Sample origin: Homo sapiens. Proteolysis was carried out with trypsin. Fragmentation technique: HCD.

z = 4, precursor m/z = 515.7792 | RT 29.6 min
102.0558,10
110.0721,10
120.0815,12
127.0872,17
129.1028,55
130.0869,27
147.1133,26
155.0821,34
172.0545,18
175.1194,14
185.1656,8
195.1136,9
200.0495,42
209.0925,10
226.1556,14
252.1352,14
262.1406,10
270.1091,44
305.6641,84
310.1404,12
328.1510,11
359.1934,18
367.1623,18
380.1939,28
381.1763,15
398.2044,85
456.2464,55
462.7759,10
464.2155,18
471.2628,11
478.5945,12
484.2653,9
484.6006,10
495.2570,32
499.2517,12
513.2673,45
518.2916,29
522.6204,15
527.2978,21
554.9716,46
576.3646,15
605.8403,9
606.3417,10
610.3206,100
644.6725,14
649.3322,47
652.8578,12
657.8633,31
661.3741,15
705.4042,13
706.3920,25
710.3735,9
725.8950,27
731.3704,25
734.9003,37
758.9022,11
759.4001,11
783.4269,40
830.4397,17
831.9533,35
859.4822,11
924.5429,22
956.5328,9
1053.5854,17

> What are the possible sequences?
KPGDPPGPPRPPKEPGPPDK
Chance of being right: 0.99

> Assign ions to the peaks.
y6	610.32
b4	398.20
y6(2+)	305.66
y1-18	129.10
y4	456.25
b7	649.33
y16(3+)	554.97
y5	513.27
PGD internal	270.11
y15(2+)	783.43
y14(2+)	734.90
y16(2+)	831.95
PG internal	155.08
b5	495.26
y12(2+)	657.86
b4-18	380.19
b14(2+)	725.90
y1-17	130.09
y1	147.11
y13(2+)	706.39
PGDPP internal	464.22
PGDP internal	367.16
y3	359.19
PG-28 internal	127.09
b4-17	381.18
b13(2+)	661.37
y15(3+)	522.62
PRPPK internal	576.36
b2	226.16
y19(3+)	644.67
PPG internal	252.14
PRPPKE internal	705.40
DPP internal	310.14
b13-17(2+)	652.86
y13(3+)	471.26
imm. E	102.06
b14(3+) 13C	484.60
y2	262.14
PP internal	195.11
b14(3+)	484.27